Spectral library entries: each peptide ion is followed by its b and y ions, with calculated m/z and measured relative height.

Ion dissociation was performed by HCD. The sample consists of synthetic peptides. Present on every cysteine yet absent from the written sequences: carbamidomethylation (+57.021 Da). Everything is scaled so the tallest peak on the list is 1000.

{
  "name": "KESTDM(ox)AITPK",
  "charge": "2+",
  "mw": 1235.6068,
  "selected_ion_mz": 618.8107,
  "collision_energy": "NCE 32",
  "msms": [[244.166, 1000, "y2+"], [345.213, 330, "y3+"], [979.477, 300, "y9+"], [993.456, 220, "b9+"], [1108.519, 200, "y10+"], [892.408, 150, "b8+"], [147.113, 110, "y1+"], [779.324, 100, "b7+"], [561.251, 90, "b5+"], [258.145, 80, "b2+"], [676.370, 70, "y6+"], [497.232, 50, "b9++"], [791.397, 40, "y7+"], [458.297, 30, "y4+"], [529.334, 30, "y5+"], [1090.509, 30, "b10+"], [354.647, 20, "b6++"], [708.287, 20, "b6+"], [390.166, 10, "b7++"], [446.225, 10, "b4+"]]
}

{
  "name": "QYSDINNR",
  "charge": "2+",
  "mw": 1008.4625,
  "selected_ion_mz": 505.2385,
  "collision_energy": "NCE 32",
  "msms": [[718.348, 1000, "y6+"], [516.289, 520, "y4+"], [403.205, 460, "y3+"], [631.316, 350, "y5+"], [881.411, 140, "y7+"], [289.162, 90, "y2+"], [175.119, 80, "y1+"], [292.129, 30, "b2+"]]
}

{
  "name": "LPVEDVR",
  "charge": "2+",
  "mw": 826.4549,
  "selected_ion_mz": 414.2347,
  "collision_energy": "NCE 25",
  "msms": [[357.693, 1000, "y6++"], [274.187, 290, "y2+"], [617.325, 280, "y5+"], [714.378, 240, "y6+"], [518.257, 160, "y4+"], [211.144, 60, "b2+"], [554.282, 60, "b5+"], [389.214, 30, "y3+"], [309.166, 10, "y5++"]]
}

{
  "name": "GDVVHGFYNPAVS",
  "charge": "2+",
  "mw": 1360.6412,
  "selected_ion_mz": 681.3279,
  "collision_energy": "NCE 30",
  "msms": [[989.448, 1000, "b9+"], [543.754, 410, "b10++"], [495.227, 300, "b9++"], [1157.537, 270, "b11+"], [579.272, 220, "b11++"], [205.118, 210, "y2+"], [373.208, 150, "y4+"], [991.463, 130, "y9+"], [875.405, 120, "b8+"], [508.251, 110, "b5+"], [565.273, 110, "b6+"], [712.341, 100, "b7+"], [272.124, 40, "b3+"], [496.235, 40, "y9++"], [628.807, 30, "b12++"], [106.050, 20, "y1+"], [283.140, 20, "b6++"], [438.206, 20, "b8++"], [1086.500, 20, "b10+"]]
}

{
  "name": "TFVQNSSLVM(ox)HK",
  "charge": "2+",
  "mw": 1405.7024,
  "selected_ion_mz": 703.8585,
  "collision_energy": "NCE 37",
  "msms": [[249.123, 1000, "b2+"], [284.172, 270, "y2+"], [431.207, 260, "y3+"], [931.467, 190, "y8+"], [530.276, 140, "y4+"], [817.424, 130, "y7+"], [348.192, 110, "b3+"], [730.392, 80, "y6+"], [147.113, 70, "y1+"], [643.360, 60, "y5+"], [1059.525, 60, "y9+"], [1158.594, 40, "y10+"]]
}

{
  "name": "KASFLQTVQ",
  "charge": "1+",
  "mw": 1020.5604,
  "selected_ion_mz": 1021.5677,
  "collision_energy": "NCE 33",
  "msms": [[875.499, 1000, "b8+"], [547.324, 860, "b5+"], [675.382, 750, "b6+"], [776.430, 630, "b7+"], [147.076, 400, "y1+"], [434.240, 370, "b4+"], [246.145, 200, "y2+"], [287.171, 200, "b3+"], [200.139, 170, "b2+"], [475.251, 170, "y4+"], [347.193, 120, "y3+"], [588.335, 80, "y5+"], [822.436, 50, "y7+"]]
}

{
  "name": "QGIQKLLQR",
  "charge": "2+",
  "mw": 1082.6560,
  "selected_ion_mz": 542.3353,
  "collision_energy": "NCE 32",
  "msms": [[529.346, 1000, "y4+"], [657.441, 790, "y5+"], [416.262, 640, "y3+"], [785.499, 640, "y6+"], [299.171, 450, "b3+"], [175.119, 410, "y1+"], [186.087, 270, "b2+"], [303.178, 270, "y2+"], [478.306, 270, "y8++"], [898.583, 140, "y7+"], [449.795, 110, "y7++"], [955.605, 80, "y8+"], [393.253, 70, "y6++"], [329.224, 60, "y5++"], [427.230, 40, "b4+"], [668.409, 30, "b6+"], [781.493, 20, "b7+"], [909.552, 20, "b8+"], [555.325, 10, "b5+"]]
}

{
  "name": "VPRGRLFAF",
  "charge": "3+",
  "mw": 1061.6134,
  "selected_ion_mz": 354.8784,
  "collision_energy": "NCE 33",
  "msms": [[166.086, 1000, "y1+"], [482.280, 850, "y8++"], [283.680, 800, "b5++"], [413.756, 730, "b7++"], [340.222, 330, "b6++"], [710.398, 250, "y6+"], [449.275, 210, "b8++"], [826.505, 190, "b7+"], [237.123, 100, "y2+"], [355.703, 100, "y6++"], [679.436, 60, "b6+"], [433.753, 40, "y7++"], [566.352, 30, "b5+"], [197.128, 20, "b2+"], [353.230, 20, "b3+"]]
}

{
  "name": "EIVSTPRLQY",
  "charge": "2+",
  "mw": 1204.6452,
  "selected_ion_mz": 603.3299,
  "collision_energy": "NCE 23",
  "msms": [[864.457, 1000, "y7+"], [676.378, 840, "y5+"], [963.526, 760, "y8+"], [243.134, 530, "b2+"], [777.425, 290, "y6+"], [342.202, 170, "b3+"], [182.081, 110, "y1+"], [482.267, 100, "y8++"], [338.692, 40, "y5++"], [432.732, 40, "y7++"], [512.793, 40, "b9++"], [389.216, 30, "y6++"], [429.234, 30, "b4+"], [1024.579, 30, "b9+"], [310.140, 20, "y2+"], [423.224, 20, "y3+"], [783.436, 20, "b7+"], [896.520, 20, "b8+"], [538.809, 10, "y9++"]]
}

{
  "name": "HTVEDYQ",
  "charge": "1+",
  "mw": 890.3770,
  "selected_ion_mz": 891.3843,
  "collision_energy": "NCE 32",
  "msms": [[239.114, 1000, "b2+"], [582.252, 630, "b5+"], [745.315, 310, "b6+"], [467.225, 280, "b4+"], [338.182, 260, "b3+"], [310.140, 220, "y2+"], [147.076, 160, "y1+"]]
}

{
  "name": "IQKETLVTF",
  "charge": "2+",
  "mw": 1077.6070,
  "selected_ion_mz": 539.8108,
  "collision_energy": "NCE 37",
  "msms": [[267.134, 1000, "y2+"], [166.086, 900, "y1+"], [242.150, 230, "b2+"], [713.419, 180, "b6+"], [600.335, 140, "b5+"], [499.287, 130, "b4+"], [370.245, 70, "b3+"], [812.488, 70, "b7+"], [837.472, 70, "y7+"], [357.213, 60, "b6++"], [457.271, 20, "b8++"], [965.530, 20, "y8+"]]
}

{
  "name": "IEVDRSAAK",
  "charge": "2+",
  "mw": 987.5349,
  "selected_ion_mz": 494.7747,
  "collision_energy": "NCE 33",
  "msms": [[746.416, 1000, "y7+"], [875.458, 820, "y8+"], [243.134, 400, "b2+"], [147.113, 290, "y1+"], [842.437, 280, "b8+"], [438.233, 230, "y8++"], [647.347, 230, "y6+"], [532.320, 170, "y5+"], [771.400, 170, "b7+"], [373.711, 140, "y7++"], [218.150, 120, "y2+"], [700.362, 50, "b6+"], [376.219, 40, "y4+"], [613.330, 30, "b5+"], [289.187, 20, "y3+"], [386.203, 20, "b7++"], [350.685, 10, "b6++"]]
}